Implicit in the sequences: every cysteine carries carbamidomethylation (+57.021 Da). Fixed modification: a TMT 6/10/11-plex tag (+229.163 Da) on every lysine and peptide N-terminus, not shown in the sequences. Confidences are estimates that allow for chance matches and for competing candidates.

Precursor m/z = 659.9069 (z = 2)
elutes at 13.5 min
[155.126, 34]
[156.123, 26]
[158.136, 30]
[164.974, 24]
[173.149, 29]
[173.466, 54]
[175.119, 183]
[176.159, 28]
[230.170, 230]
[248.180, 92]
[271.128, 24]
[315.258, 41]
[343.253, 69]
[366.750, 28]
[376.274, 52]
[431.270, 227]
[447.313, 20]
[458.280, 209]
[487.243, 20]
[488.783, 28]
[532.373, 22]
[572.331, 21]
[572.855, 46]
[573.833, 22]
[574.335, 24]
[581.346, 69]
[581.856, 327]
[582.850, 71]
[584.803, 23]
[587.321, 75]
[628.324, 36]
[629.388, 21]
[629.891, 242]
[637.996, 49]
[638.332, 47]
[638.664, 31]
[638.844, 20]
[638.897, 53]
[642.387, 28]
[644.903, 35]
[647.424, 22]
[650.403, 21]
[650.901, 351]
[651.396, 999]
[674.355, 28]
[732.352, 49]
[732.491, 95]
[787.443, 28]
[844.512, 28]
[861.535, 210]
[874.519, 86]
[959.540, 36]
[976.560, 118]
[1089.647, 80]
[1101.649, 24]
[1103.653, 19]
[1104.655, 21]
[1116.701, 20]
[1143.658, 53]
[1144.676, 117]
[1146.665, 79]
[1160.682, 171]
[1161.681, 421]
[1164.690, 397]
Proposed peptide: LDESIKR (0.98)
Modified residues: only the fixed ones | Calculated mass: 1317.8022 Da | Cleavages seen: 6 of 6 | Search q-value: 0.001 | Source protein: Probable Xaa-Pro aminopeptidase P (CTHT_0022480, G0S4E0) | Protein positions: 226-232 | Organism: Chaetomium thermophilum
Assignments:
175.119	y1
230.170	tag ion
315.258	a1
343.253	b1
366.750	y4 2+
431.270	y5 2+
458.280	b2
488.783	y6 2+
532.373	y2
572.855	b6 2+
587.321	b3
650.901	precursor-H2O 2+
651.396	precursor-NH3 2+
674.355	b4
732.491	y4
787.443	b5
844.512	y5-NH3
861.535	y5
959.540	y6-NH3
976.560	y6

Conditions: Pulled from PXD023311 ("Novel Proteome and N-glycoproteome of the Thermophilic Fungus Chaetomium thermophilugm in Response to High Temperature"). Sample source (organism): Thermochaetoides thermophila. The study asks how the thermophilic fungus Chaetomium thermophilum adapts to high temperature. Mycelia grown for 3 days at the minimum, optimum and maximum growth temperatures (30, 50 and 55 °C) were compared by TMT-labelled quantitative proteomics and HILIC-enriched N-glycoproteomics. Sample conditions: strain: CGMCC 3.17990; material: mycelium; medium: CCM medium; time: 3 days growth; temperature: 30, 50 and 55 °C mixed in one TMT set; fraction: 5. The enzyme used for digestion was trypsin. MS instrument: Q Exactive Plus | fragmentation: HCD.